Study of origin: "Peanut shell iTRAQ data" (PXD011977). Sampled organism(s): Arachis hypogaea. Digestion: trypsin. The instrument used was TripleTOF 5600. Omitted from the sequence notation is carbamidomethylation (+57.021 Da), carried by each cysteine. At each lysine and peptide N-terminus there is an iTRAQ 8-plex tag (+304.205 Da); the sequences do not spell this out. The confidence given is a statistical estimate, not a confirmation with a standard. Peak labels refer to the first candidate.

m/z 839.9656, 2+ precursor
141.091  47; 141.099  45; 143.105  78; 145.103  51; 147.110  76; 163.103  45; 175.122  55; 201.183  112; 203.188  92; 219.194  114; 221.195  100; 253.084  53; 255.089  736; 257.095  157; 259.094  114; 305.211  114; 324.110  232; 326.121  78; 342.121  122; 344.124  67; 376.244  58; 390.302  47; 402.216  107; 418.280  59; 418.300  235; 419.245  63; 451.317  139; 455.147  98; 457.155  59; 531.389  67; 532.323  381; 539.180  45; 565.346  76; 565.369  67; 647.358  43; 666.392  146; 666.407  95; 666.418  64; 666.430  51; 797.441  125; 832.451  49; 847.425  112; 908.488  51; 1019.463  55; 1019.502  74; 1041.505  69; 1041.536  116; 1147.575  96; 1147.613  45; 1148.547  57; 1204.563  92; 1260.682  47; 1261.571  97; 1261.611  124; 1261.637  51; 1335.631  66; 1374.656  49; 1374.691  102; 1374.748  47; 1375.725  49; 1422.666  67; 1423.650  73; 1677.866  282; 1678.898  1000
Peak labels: y1+ = 175.122, y3+ = 419.245, y4+ = 532.323, y5+ = 647.358, y7+ = 847.425, y9+ = 1019.463, y10+ = 1148.547, y11+ = 1261.611, b1+ = 418.300, b2+ = 531.389, b8+ = 1147.575, b9+ = 1260.682, y3-NH3+ = 402.216, a1+ = 390.302, parent+ = 1678.898
ID: IIEGDAEDLPFR (very strong)
Modifications: only the fixed ones | Calculated monoisotopic mass: 1677.8881 Da | Precursor mass error: +17.0 ppm | Matched intensity: 34% | Cleavages seen: 8 of 11 | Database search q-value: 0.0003 | Precursor neutral mass: 1677.917 Da